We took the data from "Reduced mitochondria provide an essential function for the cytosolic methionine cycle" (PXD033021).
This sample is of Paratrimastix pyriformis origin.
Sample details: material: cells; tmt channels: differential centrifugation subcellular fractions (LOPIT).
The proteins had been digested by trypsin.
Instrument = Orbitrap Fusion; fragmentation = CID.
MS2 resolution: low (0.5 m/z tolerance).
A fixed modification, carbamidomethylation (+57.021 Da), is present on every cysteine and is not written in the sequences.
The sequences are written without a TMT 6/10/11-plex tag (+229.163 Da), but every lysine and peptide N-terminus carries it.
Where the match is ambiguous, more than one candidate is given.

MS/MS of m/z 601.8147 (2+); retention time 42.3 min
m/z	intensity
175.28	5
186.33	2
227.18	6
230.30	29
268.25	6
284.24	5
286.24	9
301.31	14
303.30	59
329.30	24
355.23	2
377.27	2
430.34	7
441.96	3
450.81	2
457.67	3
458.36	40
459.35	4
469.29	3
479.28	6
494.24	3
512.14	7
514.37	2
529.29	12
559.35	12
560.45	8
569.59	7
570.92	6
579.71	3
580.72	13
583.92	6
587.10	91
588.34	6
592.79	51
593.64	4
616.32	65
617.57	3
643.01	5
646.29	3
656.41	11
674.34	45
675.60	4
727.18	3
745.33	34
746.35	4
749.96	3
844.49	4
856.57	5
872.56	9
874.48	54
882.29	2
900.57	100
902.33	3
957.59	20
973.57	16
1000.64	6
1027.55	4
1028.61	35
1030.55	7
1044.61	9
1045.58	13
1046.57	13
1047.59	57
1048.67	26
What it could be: {"VEESPEGAR": "confident, 99%"}
Modifications: only the fixed ones
Chemical formula: C47[13C]4H84N13[15N]O19
Monoisotopic mass: 1201.6142 Da
Precursor error: +0.6 ppm
Share of listed intensity explained: 70%
Bond coverage: 7 of 8
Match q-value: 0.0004
Organism: Paratrimastix pyriformis
Order taken from the database: P5-E6
Matched peaks: 900.57 -> b6; 587.10 -> b3; 616.32 -> y6; 303.30 -> y3; 874.48 -> y8; 592.79 -> precursor-H2O²⁺; 674.34 -> b4; 458.36 -> b2; 1028.61 -> b8; 745.33 -> y7; 329.30 -> b1; 957.59 -> b7; 301.31 -> a1; 529.29 -> y5; 559.35 -> a3; 656.41 -> b4-H2O; 872.56 -> a6; 286.24 -> y3-NH3; 430.34 -> a2; 1000.64 -> a8; 175.28 -> y1; 856.57 -> y8-H2O; 746.35 -> y7+i; 459.35 -> b2+i